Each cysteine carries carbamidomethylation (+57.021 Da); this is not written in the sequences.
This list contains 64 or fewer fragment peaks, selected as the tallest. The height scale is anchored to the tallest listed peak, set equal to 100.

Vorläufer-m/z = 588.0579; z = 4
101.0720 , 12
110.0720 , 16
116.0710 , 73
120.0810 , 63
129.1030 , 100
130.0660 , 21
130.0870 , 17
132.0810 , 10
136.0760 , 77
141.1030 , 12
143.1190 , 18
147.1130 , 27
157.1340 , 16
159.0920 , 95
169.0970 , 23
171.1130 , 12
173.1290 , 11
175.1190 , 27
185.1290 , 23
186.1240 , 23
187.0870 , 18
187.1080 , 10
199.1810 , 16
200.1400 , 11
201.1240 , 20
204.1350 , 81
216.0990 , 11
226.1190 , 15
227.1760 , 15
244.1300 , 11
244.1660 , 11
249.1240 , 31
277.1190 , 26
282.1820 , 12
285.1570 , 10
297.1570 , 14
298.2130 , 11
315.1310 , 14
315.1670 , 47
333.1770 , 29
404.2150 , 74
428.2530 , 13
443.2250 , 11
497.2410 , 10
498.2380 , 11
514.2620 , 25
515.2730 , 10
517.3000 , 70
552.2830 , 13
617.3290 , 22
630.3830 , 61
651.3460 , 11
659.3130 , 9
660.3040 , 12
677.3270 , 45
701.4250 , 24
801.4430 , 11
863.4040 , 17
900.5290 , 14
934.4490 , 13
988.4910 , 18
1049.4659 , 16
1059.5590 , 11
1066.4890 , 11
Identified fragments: 129.1030 = y1-18 | 159.0920 = W immonium | 204.1350 = y2 | 136.0760 = Y immonium | 404.2150 = y4 | 517.3000 = y5 | 630.3830 = y6 | 315.1670 = y3-18 | 677.3270 = b6 | 249.1240 = b5-17^2+ | 333.1770 = y3 | 147.1130 = y1 | 514.2620 = b5 | 701.4250 = y7 | 186.1240 = y2-18 | 185.1290 = int. AL | 201.1240 = int. IS | 863.4040 = b7 | 130.0870 = y1-17 | 157.1340 = int. AL-28 | 1049.4659 = b9 | 199.1810 = int. LL-28 | 227.1760 = int. LL | 315.1310 = int. ANE | 297.1570 = b3-17 | 934.4490 = b8 | 428.2530 = int. ADKI | 660.3040 = b6-17 | 101.0720 = Q immonium | 298.2130 = int. ALL | 244.1300 = int. DK | 200.1400 = b2 | 443.2250 = b4 | 173.1290 = int. IS-28 | 216.0990 = int. SQ | 1059.5590 = y10 | 187.1080 = y2-17 | 497.2410 = b5-17 | 659.3130 = b6-18
Top hit: KANEAYWADKISQE(me)ALLAEGK
Probability: 80%

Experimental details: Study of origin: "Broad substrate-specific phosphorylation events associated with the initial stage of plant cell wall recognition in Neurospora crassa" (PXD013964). In terms of species, the sample is from Neurospora crassa. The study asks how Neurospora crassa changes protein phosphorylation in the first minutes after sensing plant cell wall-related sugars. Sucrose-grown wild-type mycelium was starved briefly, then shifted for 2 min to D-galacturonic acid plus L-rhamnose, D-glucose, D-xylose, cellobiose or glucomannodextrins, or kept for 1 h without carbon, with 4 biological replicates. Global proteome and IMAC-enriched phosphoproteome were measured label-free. The sample: strain: FGSC 2489; genotype: wild type; medium: Vogel's salts, pre-grown on 2% sucrose; treatment: cellobiose; dose: 0.5%; time: 2 minute. The protease here was trypsin. Data were collected on Q Exactive.